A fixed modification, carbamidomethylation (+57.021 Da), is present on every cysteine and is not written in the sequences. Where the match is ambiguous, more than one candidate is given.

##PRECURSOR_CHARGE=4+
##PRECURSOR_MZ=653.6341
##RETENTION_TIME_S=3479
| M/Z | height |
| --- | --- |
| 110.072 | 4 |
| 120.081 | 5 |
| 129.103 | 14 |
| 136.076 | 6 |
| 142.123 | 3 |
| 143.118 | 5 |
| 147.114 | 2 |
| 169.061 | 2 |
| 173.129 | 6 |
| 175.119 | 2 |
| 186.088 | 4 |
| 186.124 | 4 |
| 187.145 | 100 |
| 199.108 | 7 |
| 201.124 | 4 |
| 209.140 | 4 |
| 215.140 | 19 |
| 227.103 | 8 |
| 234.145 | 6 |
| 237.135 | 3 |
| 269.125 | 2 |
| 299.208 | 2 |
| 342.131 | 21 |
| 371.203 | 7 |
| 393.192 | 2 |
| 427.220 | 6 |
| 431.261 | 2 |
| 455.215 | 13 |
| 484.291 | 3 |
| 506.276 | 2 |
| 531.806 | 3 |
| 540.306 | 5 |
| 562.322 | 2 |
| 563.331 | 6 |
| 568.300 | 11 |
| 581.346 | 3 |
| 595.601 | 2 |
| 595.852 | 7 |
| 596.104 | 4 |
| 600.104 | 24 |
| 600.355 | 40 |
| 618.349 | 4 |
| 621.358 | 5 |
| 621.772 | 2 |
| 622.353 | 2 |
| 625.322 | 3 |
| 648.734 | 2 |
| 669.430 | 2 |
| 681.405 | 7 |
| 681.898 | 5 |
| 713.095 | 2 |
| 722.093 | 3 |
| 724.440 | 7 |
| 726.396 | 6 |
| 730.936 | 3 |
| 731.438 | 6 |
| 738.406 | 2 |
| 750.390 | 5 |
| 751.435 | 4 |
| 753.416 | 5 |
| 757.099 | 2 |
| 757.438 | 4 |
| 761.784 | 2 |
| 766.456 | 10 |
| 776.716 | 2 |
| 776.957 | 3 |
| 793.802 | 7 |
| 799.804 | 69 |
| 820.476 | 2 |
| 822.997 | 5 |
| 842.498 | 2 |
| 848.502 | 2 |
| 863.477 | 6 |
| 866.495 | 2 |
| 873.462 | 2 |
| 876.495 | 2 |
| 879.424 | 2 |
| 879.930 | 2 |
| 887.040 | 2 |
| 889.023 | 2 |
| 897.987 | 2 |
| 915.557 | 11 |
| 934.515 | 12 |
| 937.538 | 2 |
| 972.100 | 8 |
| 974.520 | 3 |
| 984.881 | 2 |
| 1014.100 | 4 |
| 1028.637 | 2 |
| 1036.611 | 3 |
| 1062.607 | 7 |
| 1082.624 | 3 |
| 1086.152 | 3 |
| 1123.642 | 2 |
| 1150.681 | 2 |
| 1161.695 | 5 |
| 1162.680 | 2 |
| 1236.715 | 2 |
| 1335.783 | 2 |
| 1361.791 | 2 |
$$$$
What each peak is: 187.145 [a2], 799.804 [y22+++], 600.355 [y22++++ isotope], 600.104 [y22++++], 342.131 [internal PED], 215.140 [b2], 129.103 [y1-H2O], 455.215 [internal IPED], 934.515 [y8], 915.557 [y17++], 568.300 [internal PEDIL], 766.456 [y14++], 227.103 [internal PE], 972.100 [y18++], 724.440 [y20+++], 1062.607 [y9], 681.405 [y12++], 371.203 [y3], 199.108 [internal PE-CO], 863.477 [y7], 731.438 [y13++ isotope], 173.129 [internal SI-CO], 234.145 [y2], 822.997 [y15++], 621.358 [y5], 750.390 [y6], 1161.695 [y10], 186.124 [internal GK], 201.124 [internal SI], 110.072 [imm. H], 730.936 [y13++], 531.806 [y9++], 1086.152 [y20++], 625.322 [internal PEDILG], 484.291 [y4], 581.346 [y10++], 1361.791 [y12], 1028.637 [y19++], 887.040 [y16++], 147.114 [y1], 1150.681 [y21++], 299.208 [internal LGK]
Proposed sequence: TIPEDILGKIAVSIVKALEHLHSK (secure)
Mods: none; Calculated mass: 2610.5109 Da; Precursor error: -1.4 ppm; Share of listed intensity explained: 73%; Bonds covered: 21 of 23; From protein: Dual specificity mitogen-activated protein kinase kinase 6 (MAP2K6, P52564); Residues: 149-172; Species: Homo sapiens; Measured neutral mass: 2610.507 Da; Stretches of unproven order: T1-I2, S13-I14

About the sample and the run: The sample was obtained from Homo sapiens. Ion dissociation was performed by HCD.